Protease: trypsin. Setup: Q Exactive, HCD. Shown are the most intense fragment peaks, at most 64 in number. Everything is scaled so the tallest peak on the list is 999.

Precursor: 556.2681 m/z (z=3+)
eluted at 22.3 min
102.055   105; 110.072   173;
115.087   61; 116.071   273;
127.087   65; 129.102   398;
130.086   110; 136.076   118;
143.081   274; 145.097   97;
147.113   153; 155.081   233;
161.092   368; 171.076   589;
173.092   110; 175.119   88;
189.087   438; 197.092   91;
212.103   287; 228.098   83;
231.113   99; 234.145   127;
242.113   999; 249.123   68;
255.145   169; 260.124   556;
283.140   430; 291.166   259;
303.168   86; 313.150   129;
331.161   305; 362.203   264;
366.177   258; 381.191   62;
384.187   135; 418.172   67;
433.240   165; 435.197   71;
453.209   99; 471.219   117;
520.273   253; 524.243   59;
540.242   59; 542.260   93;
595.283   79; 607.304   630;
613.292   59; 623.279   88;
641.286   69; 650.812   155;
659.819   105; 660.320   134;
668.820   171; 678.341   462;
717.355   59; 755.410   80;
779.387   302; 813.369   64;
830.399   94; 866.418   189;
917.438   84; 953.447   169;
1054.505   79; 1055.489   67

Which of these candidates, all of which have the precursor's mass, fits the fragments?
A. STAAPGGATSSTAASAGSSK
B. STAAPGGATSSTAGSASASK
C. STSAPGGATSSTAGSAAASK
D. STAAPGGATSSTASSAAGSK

D fits best. Matched b and y ions by option: 15 for A, 14 for B, 3 for C and 18 for D.

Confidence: 99%
Peak assignments: {"y1 +K": 147.113, "y2 +S": 234.145, "y3 +G": 291.166, "y4 +A": 362.203, "y5 +A": 433.240, "y6 +S": 520.273, "y7 +S": 607.304, "y8 +A": 678.341, "y9 +T": 779.387, "y10 +S": 866.418, "y11 +S": 953.447, "y12 +T": 1054.505, "y16^2+": 668.820, "b2 +ST": 189.087, "b3 +A": 260.124, "b4 +A": 331.161, "b7 +PGG": 542.260, "b8 +A": 613.292, "y1-18": 129.102, "y1-17": 130.086, "y4-17^2+": 173.092, "y9-18^2+": 381.191, "y16-18^2+": 659.819, "b2-18": 171.076, "b3-18": 242.113, "b4-18": 313.150, "b7-18": 524.243, "b8-18": 595.283, "a2": 161.092, "a4": 303.168, "internal AA-28": 115.087, "internal PG-28": 127.087, "internal AA": 143.081, "internal PG": 155.081, "internal PGG": 212.103, "internal APGG": 283.140, "internal PGGAT": 384.187, "internal PGGATS": 471.219, "y16-18^2+ M+1": 660.320}